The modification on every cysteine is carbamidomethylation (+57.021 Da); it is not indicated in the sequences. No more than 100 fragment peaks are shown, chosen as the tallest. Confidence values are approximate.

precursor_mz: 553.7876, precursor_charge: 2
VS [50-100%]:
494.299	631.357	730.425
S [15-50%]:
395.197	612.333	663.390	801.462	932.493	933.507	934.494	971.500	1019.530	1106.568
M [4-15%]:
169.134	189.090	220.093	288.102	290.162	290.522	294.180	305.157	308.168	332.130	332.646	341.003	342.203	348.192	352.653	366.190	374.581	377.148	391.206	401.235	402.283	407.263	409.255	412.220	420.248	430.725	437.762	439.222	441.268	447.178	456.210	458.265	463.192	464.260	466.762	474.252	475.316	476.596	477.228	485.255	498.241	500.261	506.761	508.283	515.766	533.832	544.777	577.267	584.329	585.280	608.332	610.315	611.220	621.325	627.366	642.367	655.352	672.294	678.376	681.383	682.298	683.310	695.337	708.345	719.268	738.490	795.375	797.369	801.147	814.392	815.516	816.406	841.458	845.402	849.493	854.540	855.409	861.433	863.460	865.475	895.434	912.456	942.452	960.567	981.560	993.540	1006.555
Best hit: SSMAVHSLFK
Reliability: high
Modifications: none
Matched intensity: 41%
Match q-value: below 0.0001
Protein: CD109 antigen (CD109, Q6YHK3)
Protein positions: 452-461
Taxon: Homo sapiens
Observed mass: 1105.561 Da
What each peak is:
- b(3)-H2O, 288.102
- y(2), 294.180
- internal SLF, 348.192
- b(4), 377.148
- y(7) 2+, 401.235
- y(3), 407.263
- y(8) 2+, 466.762
- y(4), 494.299
- precursor-H2O 2+, 544.777
- y(5), 631.357
- b(7)-H2O, 682.298
- y(6), 730.425
- b(8)-H2O, 795.375
- y(7), 801.462
- y(8), 932.493
- b(9)-H2O, 942.452
- y(9), 1019.530
- precursor, 1106.568

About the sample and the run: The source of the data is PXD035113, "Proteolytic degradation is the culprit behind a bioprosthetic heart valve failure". The specimen is from Homo sapiens. Digestion of the proteins employed trypsin. What were the spectra measured on? maXis.